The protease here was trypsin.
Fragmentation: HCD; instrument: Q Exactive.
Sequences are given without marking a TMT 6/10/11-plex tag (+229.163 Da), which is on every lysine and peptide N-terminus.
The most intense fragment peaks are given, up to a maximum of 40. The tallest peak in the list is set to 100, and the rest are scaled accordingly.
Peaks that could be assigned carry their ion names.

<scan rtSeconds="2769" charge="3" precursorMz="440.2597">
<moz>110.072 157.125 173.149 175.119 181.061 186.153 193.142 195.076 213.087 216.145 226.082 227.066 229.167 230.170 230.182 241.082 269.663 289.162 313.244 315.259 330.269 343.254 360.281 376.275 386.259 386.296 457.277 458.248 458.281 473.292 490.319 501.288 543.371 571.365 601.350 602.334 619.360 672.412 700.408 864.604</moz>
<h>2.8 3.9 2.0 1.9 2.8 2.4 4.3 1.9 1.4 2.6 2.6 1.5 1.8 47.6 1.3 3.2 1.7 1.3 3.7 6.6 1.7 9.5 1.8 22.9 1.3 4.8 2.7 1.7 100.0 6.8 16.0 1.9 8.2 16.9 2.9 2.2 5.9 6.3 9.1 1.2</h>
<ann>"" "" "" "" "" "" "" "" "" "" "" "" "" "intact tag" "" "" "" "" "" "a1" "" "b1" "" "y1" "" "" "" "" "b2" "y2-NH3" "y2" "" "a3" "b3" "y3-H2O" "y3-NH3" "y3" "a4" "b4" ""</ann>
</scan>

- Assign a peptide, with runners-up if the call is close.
  1. LDLEENK | confident

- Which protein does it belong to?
  40S ribosomal protein S4 (KIW84_021041, A0A9D4YCE0, Pisum sativum), residues 162 to 168; it is shared, with other genes numbering 1.

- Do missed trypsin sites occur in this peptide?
  No, none.

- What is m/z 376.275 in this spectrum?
  mz=376.275; ion=y1; description=the last residue (K), charge 1+